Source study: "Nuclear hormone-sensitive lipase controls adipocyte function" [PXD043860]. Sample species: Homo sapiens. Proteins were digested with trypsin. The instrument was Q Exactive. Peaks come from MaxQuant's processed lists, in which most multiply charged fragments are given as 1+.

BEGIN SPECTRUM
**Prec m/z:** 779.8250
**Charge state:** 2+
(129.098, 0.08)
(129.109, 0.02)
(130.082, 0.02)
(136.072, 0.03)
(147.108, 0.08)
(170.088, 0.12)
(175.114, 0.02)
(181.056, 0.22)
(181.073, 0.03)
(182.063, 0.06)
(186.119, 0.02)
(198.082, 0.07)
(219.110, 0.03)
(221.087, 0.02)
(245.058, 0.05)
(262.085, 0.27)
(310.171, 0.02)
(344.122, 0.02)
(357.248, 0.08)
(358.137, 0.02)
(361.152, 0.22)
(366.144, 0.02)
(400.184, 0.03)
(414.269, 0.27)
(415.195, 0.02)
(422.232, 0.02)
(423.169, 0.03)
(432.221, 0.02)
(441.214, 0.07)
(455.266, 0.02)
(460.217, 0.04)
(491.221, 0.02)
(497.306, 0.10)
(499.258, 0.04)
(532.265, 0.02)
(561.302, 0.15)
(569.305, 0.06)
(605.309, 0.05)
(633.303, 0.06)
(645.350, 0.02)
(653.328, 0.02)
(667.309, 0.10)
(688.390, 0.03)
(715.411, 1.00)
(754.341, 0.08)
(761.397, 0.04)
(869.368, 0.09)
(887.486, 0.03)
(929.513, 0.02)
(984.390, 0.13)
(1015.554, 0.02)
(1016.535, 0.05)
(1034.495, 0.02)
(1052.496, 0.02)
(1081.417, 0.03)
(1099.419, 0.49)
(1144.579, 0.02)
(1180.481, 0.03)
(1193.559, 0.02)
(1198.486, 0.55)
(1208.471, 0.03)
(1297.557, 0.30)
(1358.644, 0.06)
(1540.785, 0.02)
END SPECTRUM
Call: NM[Oxidation]VVDDDSPEMYK (prob. 0.99)
Formula: C64H99N15O26S2
Theoretical neutral mass: 1557.6327 Da
Intensity explained: 43%
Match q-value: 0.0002
Protein match: Nexilin (NEXN, Q0ZGT2)
Neutral mass: 1557.635 Da
Order not shown by the fragments: N1-M2, P9-E10, Y12-K13
Peak identities:
b_2-NH3	245.058
b_2	262.085
y_2	310.171
b_3-NH3	344.122
b_3	361.152
y_3	441.214
b_4	460.217
y_5	667.309
y_6	754.341
y_7	869.368
y_8	984.390
y_9-H2O	1081.417
y_9	1099.419
y_10-H2O	1180.481
y_10	1198.486
y_11	1297.557